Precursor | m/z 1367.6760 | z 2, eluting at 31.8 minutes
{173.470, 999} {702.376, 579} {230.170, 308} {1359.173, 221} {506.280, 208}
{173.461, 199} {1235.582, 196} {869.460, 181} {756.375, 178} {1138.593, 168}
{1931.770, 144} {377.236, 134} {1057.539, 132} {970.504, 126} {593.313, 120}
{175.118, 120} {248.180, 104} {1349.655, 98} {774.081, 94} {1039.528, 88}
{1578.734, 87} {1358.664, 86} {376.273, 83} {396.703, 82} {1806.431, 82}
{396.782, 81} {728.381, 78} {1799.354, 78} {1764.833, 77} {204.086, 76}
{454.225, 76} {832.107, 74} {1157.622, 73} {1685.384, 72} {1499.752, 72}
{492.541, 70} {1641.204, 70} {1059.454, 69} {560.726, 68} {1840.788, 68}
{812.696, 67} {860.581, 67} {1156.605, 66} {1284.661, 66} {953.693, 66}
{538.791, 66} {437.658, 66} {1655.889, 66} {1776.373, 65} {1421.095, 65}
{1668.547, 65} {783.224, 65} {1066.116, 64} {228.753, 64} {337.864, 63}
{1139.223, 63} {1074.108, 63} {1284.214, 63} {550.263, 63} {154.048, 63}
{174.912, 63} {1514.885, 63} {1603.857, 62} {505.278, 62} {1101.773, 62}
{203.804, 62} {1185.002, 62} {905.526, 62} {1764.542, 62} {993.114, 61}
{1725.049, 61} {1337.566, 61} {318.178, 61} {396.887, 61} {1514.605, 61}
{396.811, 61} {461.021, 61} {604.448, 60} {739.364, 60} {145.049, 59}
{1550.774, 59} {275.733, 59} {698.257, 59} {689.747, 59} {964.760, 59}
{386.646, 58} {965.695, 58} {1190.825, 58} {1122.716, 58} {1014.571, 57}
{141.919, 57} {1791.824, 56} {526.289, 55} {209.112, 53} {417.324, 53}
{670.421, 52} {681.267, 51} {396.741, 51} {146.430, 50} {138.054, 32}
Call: [TMT6plex]-FESYLTSVQTNPSSFDGEELVR, 0.99
PTMs: a TMT 6/10/11-plex tag on the N-terminus
Theoretical neutral mass: 2733.3336 Da
Precursor error: +1.4 ppm
Share of listed intensity explained: 35%
Cleavages seen: 12 of 21
Protein match: Hemerythrin-like domain-containing protein (CTHT_0055400, G0SC01)
Location: 151-172
Taxon: Chaetomium thermophilum
Annotation:
175.118	y1
702.376	y6
1235.582	y11
1578.734	y14
1764.833	y16
377.236	b1
506.280	b2
593.313	b3
756.375	b4
869.460	b5
970.504	b6
1057.539	b7
1156.605	b8
1284.661	b9
1499.752	b11
1039.528	b7-H2O
1138.593	b8-H2O
728.381	a4
1358.664	precursor-H2O++
230.170	cleaved tag
1359.173	precursor-H2O++ M+1

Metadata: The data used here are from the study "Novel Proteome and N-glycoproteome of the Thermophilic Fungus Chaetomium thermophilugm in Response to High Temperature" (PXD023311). The sample analysed here came from Thermochaetoides thermophila. Conditions of this sample: strain: CGMCC 3.17990; material: mycelium; medium: CCM medium; time: 3 days growth; temperature: 30, 50 and 55 °C mixed in one TMT set; fraction: 15. enzyme=trypsin. Mass spectrometer: Q Exactive Plus. Fragmentation method: HCD.